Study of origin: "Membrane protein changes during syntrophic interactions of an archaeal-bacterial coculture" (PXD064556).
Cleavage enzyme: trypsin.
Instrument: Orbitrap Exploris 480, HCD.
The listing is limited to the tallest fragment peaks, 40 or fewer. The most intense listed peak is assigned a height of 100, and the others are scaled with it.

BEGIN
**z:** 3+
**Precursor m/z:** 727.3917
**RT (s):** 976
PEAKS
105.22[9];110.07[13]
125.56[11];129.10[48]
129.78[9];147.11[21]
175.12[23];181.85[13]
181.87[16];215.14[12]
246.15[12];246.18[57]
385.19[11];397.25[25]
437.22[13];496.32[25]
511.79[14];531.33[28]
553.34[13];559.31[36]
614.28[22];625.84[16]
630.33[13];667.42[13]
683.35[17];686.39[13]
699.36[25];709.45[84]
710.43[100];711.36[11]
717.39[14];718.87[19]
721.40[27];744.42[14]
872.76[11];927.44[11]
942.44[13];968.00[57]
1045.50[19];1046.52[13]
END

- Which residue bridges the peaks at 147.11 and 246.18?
  The observed gap, 99.07, agrees with the residue mass of valine (V), 99.07.

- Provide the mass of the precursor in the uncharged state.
  2179.153 Da, found by subtracting 1.00728 from the m/z and multiplying the difference by 3.

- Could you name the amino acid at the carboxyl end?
  Lysine (K).

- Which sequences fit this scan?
  LEGHGKVSITLDDAGKPTDVK (confident, 99%)

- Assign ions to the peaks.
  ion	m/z
y1	147.11
y2	246.18
y5	559.31
y7	744.42
y10	1045.50
y12++	630.33
b4	437.22
b7	721.40
b10++	511.79
b12++	625.84
b13++	683.35
b14++	718.87
b19++	968.00
y1-H2O	129.10
a2	215.14
imm H	110.07

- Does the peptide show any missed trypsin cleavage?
  Missed sites: 1, after K6.

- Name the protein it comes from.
  F420-non-reducing hydrogenase subunit alpha (vhuA, Q6LWL5, Methanococcus maripaludis), residues 12 to 32.